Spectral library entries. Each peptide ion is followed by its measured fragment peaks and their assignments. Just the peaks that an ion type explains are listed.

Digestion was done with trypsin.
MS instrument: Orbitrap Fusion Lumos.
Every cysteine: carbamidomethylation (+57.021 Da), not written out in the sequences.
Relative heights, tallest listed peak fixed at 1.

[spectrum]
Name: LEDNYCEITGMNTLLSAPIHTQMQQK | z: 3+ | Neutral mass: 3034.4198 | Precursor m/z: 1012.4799
m/z (Th);Intensity;ion
110.071;0.069;imm. H
129.102;0.055;y1-H2O
133.043;0.073;imm. C(cam)
136.075;0.125;imm. Y
215.139;0.326;a2
216.099;0.056;NT internal
230.077;0.172;DN internal
243.133;0.221;b2
245.077;0.053;ED internal
250.119;0.077;NY-CO internal
262.085;0.062;CE-CO internal
275.171;0.080;y2
278.114;0.079;NY internal
290.079;0.194;CE internal
329.184;0.067;NTL internal
358.161;0.114;b3
385.218;0.059;y3-H2O
393.141;0.101;DNY internal
403.164;0.096;CEI internal
403.225;0.053;y3
404.162;0.105;TGMN internal
453.145;0.072;YCE internal
455.177;0.088;b4-NH3
472.205;0.112;b4
534.267;0.070;y4
555.793;0.079;y9^2
607.276;0.051;a5
635.268;0.151;b5
662.325;0.075;y5
763.379;0.312;y6
882.418;0.111;y7-H2O
900.437;0.378;y7
1092.578;0.079;y9-H2O
1093.547;0.075;y9-NH3
1110.571;1.000;y9
1112.567;0.083;y20-NH3^2
1181.609;0.282;y10
1251.626;0.061;y11-NH3
1268.630;0.571;y11
1363.690;0.067;y12-H2O
1381.710;0.441;y12
1494.797;0.081;y13
1595.857;0.051;y14
Confidence: near certain, 99%

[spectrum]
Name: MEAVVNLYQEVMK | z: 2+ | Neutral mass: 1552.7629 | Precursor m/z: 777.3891
m/z (Th);Intensity;ion
104.053;0.161;imm. M
129.102;0.038;y1-H2O
130.086;0.025;y1-NH3
136.075;0.042;imm. Y
143.118;0.086;AV-CO internal
147.113;0.067;y1
171.113;0.063;AV internal
200.139;0.029;NL-CO internal
201.087;0.079;EA internal
214.119;0.055;VN internal
228.134;0.039;NL internal
233.095;0.345;a2
258.108;0.059;QE internal
261.090;0.858;b2
270.181;0.031;AVV internal
278.153;0.111;y2
292.128;0.082;YQ internal
300.155;0.089;EAV internal
313.188;0.039;VVN internal
327.203;0.059;VNL internal
332.127;1.000;b3
357.176;0.072;QEV internal
360.159;0.029;EVM internal
377.221;0.084;y3
391.196;0.065;NLY internal
399.223;0.032;EAVV internal
403.201;0.173;a4
405.212;0.026;LYQ internal
421.170;0.120;YQE internal
431.195;0.187;b4
488.251;0.026;y4-H2O
490.266;0.024;VNLY internal
506.264;0.151;y4
519.257;0.040;NLYQ internal
520.239;0.060;YQEV internal
534.254;0.023;LYQE internal
616.308;0.029;y5-H2O
617.296;0.060;y5-NH3
634.324;0.142;y5
797.385;0.360;y6
910.469;0.184;y7
1007.490;0.035;y8-NH3
1024.510;0.496;y8
1123.578;0.518;y9
1222.653;0.127;y10
1293.688;0.075;y11
1422.734;0.027;y12
Confidence: near certain, 99%

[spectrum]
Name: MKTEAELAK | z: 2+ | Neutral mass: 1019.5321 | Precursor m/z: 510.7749
m/z (Th);Intensity;ion
101.107;0.036;imm. K
104.053;0.082;imm. M
129.102;1.000;y1-H2O
130.086;0.060;y1-NH3
147.113;0.111;y1
218.150;0.065;y2
260.142;0.109;b2
302.135;0.029;TEA internal
314.170;0.025;AEL internal
331.233;0.062;y3
333.192;0.156;a3
431.176;0.063;TEAE internal
436.740;0.045;y8-NH3^2
460.275;0.025;y4
501.767;0.068;precursor-H2O^2
531.313;0.066;y5
660.353;0.102;y6
743.391;0.092;y7-H2O
761.402;0.596;y7
889.496;0.246;y8
Confidence: near certain, 99%